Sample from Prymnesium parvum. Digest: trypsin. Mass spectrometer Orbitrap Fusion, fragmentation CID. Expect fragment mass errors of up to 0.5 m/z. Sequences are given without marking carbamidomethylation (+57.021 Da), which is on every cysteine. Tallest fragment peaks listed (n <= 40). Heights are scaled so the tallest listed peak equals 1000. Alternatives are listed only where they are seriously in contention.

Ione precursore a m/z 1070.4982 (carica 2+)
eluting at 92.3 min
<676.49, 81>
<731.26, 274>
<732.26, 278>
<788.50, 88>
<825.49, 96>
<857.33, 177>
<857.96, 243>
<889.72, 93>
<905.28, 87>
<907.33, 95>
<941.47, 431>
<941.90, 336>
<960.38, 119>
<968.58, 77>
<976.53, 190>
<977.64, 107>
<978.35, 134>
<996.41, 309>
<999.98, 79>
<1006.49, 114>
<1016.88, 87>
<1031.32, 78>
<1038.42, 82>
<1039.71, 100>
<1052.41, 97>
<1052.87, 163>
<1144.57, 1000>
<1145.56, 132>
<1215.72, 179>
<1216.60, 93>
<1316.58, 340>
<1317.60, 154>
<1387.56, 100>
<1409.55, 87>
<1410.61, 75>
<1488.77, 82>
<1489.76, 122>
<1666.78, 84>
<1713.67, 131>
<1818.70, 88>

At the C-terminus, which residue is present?
That is arginine (R).

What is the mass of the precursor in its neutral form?
Using (m/z − 1.00728) × 2, the mass is 2138.982 Da.

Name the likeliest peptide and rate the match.
#1 EEPAPQTATAPAAYSAFDFR, probability 99%

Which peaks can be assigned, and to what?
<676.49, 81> none
<731.26, 274> none
<732.26, 278> none
<788.50, 88> none
<825.49, 96> none
<857.33, 177> y16²⁺
<857.96, 243> none
<889.72, 93> none
<905.28, 87> y7
<907.33, 95> b9-H2O
<941.47, 431> y18²⁺
<941.90, 336> none
<960.38, 119> none
<968.58, 77> a10
<976.53, 190> y8
<977.64, 107> y8+i
<978.35, 134> b10-H2O
<996.41, 309> b10
<999.98, 79> none
<1006.49, 114> none
<1016.88, 87> none
<1031.32, 78> none
<1038.42, 82> none
<1039.71, 100> none
<1052.41, 97> none
<1052.87, 163> none
<1144.57, 1000> y10
<1145.56, 132> y10+i
<1215.72, 179> y11
<1216.60, 93> y11+i
<1316.58, 340> y12
<1317.60, 154> y12+i
<1387.56, 100> y13
<1409.55, 87> none
<1410.61, 75> none
<1488.77, 82> y14
<1489.76, 122> none
<1666.78, 84> none
<1713.67, 131> y16
<1818.70, 88> b18

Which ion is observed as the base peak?
The peak at m/z 1144.57 is the ion y10, which here means the last 10 residues (PAAYSAFDFR), charge 1+.

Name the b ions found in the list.
b10 and b18.